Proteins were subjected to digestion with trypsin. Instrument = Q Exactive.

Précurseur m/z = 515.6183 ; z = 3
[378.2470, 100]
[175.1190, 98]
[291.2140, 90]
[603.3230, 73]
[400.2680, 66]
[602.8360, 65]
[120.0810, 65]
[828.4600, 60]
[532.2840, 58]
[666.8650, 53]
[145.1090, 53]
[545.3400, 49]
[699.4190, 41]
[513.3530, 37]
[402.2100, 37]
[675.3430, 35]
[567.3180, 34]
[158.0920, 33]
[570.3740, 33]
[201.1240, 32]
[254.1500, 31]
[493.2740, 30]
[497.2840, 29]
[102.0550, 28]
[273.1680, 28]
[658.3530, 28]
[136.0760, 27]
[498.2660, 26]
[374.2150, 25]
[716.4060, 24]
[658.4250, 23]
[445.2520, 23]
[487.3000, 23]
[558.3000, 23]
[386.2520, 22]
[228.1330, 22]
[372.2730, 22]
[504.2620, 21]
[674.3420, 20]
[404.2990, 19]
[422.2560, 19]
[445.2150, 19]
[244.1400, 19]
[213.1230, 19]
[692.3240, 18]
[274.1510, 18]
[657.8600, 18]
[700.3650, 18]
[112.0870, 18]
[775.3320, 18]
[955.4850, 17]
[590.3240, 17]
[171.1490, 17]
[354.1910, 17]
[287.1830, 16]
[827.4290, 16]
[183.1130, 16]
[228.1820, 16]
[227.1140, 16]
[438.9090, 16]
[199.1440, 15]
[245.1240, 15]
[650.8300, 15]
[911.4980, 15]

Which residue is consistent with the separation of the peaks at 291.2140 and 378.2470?
Taking the difference yields 87.0330, in agreement with serine (S), residue mass 87.0320.

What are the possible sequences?
(+42.01)-AVQALREELDSK(+144.10)
Certainty: firm, 99%

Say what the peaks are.
378.2470 y2 | 291.2140 y1 | 602.8360 y9^2+ | 666.8650 y10^2+ | 145.1090 tag ion | 567.3180 y8^2+ | 493.2740 y3 | 102.0550 immonium E | 658.3530 y10-NH3^2+ | 716.4060 y11^2+ | 213.1230 b2 | 657.8600 y10-H2O^2+ | 112.0870 immonium R-NH3

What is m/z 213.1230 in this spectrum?
m/z 213.1230: b2, the first 2 residues (AV), charge 1+.

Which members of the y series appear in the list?
y1, y2, y3, y8, y9, y10 and y11.

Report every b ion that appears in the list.
b2.

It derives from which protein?
Vacuolar ATPase assembly protein VMA22 (Vma22, Q8VE99), residues 2 to 13.